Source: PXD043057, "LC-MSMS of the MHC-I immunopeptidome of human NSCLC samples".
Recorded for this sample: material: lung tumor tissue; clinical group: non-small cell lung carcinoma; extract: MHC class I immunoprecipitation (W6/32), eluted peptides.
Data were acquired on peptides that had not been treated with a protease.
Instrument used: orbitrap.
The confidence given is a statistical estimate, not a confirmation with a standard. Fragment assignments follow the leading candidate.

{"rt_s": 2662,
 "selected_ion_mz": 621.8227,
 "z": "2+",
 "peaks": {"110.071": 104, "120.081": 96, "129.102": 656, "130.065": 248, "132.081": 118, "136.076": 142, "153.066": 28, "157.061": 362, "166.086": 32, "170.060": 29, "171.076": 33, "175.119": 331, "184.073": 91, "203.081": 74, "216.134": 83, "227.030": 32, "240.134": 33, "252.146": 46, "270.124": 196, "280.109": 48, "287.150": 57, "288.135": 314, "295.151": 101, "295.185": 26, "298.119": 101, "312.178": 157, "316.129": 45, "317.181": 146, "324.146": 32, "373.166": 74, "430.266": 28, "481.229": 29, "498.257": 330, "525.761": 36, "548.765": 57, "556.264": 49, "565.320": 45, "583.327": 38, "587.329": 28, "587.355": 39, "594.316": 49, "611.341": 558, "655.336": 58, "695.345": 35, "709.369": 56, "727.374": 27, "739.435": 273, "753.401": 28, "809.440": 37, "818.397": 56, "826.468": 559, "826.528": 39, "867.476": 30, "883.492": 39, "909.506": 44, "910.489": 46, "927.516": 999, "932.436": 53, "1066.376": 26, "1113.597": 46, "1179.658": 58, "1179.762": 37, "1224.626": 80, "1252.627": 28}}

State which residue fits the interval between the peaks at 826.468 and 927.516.
Observed 101.048, residue mass 101.048, matched to threonine (T).

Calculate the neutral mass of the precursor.
First m/z − 1.00728, then × 2: 1241.631 Da.

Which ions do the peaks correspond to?
175.12 (y1), 312.18 (y2), 498.26 (y3), 611.34 (y4), 739.44 (y5), 826.47 (y6), 927.52 (y7), 1113.60 (y8), 316.13 (b2), 295.15 (y2-NH3), 481.23 (y3-NH3), 594.32 (y4-NH3), 809.44 (y6-NH3), 909.51 (y7-H2O), 910.49 (y7-NH3), 298.12 (b2-H2O), 727.37 (b6-H2O), 525.76 (b8-H2O^2), 288.14 (a2), 216.13 (internal SK), 317.18 (internal TSK), 324.15 (internal WH), 430.27 (internal TSKL), 110.07 (immonium H)

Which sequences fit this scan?
EWTSKLWHR
Confidence: 99%

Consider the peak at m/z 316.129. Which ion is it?
The ion observed at m/z 316.129 is b2. It represents the first 2 residues (EW), charge 1+.

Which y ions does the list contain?
y1, y2, y3, y4, y5, y6, y7 and y8.

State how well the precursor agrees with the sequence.
Calculation gives m/z 621.8225, hence an error of +0.2 ppm.